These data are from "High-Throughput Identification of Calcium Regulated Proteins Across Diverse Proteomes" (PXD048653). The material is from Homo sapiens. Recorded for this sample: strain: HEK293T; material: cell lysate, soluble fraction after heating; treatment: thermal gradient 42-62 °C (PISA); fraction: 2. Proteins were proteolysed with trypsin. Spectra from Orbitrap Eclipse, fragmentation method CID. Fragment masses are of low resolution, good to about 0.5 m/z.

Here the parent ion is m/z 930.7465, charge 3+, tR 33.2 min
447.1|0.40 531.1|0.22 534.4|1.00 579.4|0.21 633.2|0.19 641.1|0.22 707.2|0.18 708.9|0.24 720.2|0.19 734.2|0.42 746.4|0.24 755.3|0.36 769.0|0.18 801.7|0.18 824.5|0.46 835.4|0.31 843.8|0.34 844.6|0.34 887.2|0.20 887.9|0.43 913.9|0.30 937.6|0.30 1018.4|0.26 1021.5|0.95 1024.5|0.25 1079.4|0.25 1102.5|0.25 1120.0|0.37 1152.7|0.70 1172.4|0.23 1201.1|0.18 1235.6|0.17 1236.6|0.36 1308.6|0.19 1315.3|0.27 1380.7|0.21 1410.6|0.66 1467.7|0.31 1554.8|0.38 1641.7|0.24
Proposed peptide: (+304.21)-GTMDDISQEEGSSQGEDSVSGSQR [very high]
Modifications: a TMTpro tag on the N-terminus | Elemental formula: C102[13C]7H177N31[15N]2O50S | Bonds covered: 18 of 23 | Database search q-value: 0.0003 | Organism: Homo sapiens | Measured neutral mass: 2789.218 Da
What each peak is:
- 447.1: y(4)
- 534.4: y(5)
- 633.2: y(6)
- 720.2: y(7)
- 746.4: y(15)-18^2+
- 755.3: y(15)^2+
- 769.0: b(12)-18^2+
- 824.5: b(5)
- 835.4: y(8)
- 913.9: b(15)^2+
- 937.6: b(6)
- 1021.5: y(10)
- 1024.5: b(7)
- 1079.4: b(18)^2+
- 1120.0: b(19)-18^2+
- 1152.7: b(8)
- 1172.4: b(20)^2+
- 1201.1: b(21)^2+
- 1235.6: b(22)-18^2+
- 1236.6: y(12)
- 1308.6: b(23)^2+
- 1380.7: y(14)
- 1410.6: b(10)
- 1467.7: b(11)
- 1554.8: b(12)
- 1641.7: b(13)